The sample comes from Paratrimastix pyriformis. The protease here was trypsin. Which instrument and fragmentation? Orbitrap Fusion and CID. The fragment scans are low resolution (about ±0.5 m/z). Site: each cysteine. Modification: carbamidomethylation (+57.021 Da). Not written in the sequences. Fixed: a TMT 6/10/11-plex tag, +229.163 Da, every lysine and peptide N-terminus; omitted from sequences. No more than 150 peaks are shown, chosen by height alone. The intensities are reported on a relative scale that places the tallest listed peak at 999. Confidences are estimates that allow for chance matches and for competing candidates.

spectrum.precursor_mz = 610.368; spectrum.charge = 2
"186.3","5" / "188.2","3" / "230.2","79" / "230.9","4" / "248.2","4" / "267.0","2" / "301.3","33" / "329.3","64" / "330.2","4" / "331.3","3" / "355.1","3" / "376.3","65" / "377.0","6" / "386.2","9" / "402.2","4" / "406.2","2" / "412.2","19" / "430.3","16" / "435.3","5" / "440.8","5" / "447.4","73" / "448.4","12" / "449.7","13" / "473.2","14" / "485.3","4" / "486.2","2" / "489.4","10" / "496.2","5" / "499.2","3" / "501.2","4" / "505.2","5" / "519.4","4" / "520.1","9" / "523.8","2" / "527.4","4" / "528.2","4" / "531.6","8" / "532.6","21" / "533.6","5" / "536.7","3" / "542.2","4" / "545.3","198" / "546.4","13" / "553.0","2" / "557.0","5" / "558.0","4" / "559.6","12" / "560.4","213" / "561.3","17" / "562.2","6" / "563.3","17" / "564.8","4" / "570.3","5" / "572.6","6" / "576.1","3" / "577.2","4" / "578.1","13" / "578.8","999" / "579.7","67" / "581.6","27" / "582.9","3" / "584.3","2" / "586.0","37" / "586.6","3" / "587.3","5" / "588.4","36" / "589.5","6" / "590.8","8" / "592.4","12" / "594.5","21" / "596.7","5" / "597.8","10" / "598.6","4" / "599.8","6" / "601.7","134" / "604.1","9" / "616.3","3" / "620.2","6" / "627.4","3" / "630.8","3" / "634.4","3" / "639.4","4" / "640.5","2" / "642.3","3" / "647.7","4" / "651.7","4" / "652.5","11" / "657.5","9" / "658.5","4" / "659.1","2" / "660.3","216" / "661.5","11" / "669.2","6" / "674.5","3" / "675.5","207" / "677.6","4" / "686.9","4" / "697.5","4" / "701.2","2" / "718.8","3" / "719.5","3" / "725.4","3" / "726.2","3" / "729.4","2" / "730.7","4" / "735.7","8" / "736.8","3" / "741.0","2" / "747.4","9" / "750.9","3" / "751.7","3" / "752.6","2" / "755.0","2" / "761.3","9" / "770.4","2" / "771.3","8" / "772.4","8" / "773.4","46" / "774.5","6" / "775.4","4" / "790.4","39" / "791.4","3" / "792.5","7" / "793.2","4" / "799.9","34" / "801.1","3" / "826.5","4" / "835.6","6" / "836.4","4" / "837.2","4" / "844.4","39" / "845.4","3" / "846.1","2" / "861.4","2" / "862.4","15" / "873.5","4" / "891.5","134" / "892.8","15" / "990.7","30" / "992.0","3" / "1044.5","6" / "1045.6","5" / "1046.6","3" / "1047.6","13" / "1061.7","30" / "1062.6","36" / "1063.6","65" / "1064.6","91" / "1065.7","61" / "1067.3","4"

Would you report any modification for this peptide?
No modifications to list.

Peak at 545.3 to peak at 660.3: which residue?
The residue matching the gap of 115.0 is aspartate (D), residue mass 115.0.

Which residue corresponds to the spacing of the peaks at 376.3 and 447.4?
The residue matching the gap of 71.1 is alanine (A), residue mass 71.0.

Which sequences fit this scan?
ISDDLAK
Probability: 98%
Alternative assignments: -

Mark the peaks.
y4-H2O^2 329.3 | y1 376.3 | y2 447.4 | y2 isotope 448.4 | b3 545.3 | b3 isotope 546.4 | y3 560.4 | y3 isotope 561.3 | precursor-H2O^2 601.7 | b4 660.3 | y4 675.5 | y5 790.4 | y5 isotope 791.4 | b6 844.4 | b6 isotope 845.4

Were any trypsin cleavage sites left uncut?
The peptide contains none.

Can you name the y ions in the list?
y1, y2, y3, y4 and y5.

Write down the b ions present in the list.
b3, b4 and b6.